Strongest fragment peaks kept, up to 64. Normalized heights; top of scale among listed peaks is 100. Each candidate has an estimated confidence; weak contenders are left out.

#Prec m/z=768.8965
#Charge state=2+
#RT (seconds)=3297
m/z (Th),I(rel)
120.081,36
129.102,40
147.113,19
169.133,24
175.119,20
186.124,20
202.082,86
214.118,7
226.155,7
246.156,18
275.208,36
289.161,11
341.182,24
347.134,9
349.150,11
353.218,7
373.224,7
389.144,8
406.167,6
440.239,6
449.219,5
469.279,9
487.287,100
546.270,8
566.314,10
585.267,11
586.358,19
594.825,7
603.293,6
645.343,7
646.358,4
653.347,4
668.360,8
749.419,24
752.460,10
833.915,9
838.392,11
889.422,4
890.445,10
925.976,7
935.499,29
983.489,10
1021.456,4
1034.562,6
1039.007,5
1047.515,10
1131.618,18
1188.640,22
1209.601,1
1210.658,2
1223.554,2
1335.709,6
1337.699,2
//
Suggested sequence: SNFGPVWYVPDKK
Confidence: 99%
Modified residues: none
Molecular formula: C74H105N17O19
Theoretical neutral mass: 1535.7773 Da
Mass error: +0.8 ppm
Matched intensity: 69%
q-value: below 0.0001
Source protein: Protein Shroom2 (Shroom2, A2ALU4)
Position in protein: 302-314
Protein's organism: Mus musculus
Residues whose order the peaks leave open: S1-N2, P10-D11
Peak assignments:
147.11: y(1)
275.21: y(2)
487.29: y(4)
586.36: y(5)
749.42: y(6)
935.50: y(7)
1034.56: y(8)
1131.62: y(9)
566.31: y(9)^2
1188.64: y(10)
594.83: y(10)^2
1335.71: y(11)
668.36: y(11)^2
202.08: b(2)
349.15: b(3)
129.10: y(1)-H2O
469.28: y(4)-H2O
389.14: b(4)-NH3
585.27: b(6)-NH3
341.18: int. PDK
449.22: int. VWY
546.27: int. PVWY
645.34: int. PVWYV
120.08: imm(F)

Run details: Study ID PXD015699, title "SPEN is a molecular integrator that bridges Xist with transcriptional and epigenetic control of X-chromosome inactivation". Source organism: Mus musculus. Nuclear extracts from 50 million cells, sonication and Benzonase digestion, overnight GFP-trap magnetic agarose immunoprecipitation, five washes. Conditions of this sample: material: nuclear extract; extract: GFP-trap immunoprecipitate. Peptides were generated by digestion with trypsin. How were the spectra acquired? On Q Exactive HF-X, using HCD.